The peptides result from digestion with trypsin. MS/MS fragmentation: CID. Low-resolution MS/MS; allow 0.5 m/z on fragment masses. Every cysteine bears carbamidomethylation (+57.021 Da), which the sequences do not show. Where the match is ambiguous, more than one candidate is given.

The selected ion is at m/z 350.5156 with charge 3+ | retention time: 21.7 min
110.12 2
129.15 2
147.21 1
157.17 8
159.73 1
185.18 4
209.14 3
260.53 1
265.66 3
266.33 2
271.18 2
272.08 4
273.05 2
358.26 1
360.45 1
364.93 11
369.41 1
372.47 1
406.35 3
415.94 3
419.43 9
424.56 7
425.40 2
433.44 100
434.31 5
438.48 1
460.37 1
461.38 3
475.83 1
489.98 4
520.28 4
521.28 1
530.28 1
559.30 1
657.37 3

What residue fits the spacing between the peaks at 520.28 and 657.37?
The interval measures 137.09 and matches histidine (H), residue mass 137.06.

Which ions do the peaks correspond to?
  157.17 a2
  185.18 b2
  265.66 b5++
  364.93 y6++
  406.35 y3
  433.44 y7++
  489.98 y8++
  520.28 y4
  521.28 y4 iso1
  657.37 y5

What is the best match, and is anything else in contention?
AIHAHNVCK
Match probability: 99%

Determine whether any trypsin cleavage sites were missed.
No site was missed.

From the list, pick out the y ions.
y3, y4, y5, y6, y7 and y8.